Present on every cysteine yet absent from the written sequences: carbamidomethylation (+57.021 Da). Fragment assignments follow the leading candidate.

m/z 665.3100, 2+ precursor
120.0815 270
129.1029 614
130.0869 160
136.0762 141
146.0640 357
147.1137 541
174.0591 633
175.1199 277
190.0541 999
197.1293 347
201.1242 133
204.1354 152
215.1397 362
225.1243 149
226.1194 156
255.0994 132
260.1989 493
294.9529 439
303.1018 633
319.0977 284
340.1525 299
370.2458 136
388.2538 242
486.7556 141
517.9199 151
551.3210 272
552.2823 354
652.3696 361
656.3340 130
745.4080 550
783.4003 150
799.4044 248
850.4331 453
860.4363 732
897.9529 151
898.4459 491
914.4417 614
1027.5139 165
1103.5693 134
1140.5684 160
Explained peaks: y1 +K = 147.1137, y2 +L = 260.1989, y3 +Q = 388.2538, y4 +Y = 551.3210, y5 +T = 652.3696, y6 +M[Oxidation] = 799.4044, y7 +D = 914.4417, y8 +I = 1027.5139, b1 +[Acetyl]-M = 174.0591, b2 +E = 303.1018, y1-18 = 129.1029, y1-17 = 130.0869, y3-18 = 370.2458, y7-64 = 850.4331, a1 = 146.0640, immonium Y = 136.0762
Best hit: [Acetyl]-MEIDM[Oxidation]TYQLK
Match confidence: 70%
Could also be: [Acetyl]-M[Oxidation]EIDMTYQLK (confidence 30%)
Protein match: Rho-associated protein kinase 2 (ROCK2, O75116); Position in protein: 686-695; Protein's organism: Homo sapiens; Measured neutral mass: 1328.605 Da

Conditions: Sample from Homo sapiens. The fragmentation method was HCD.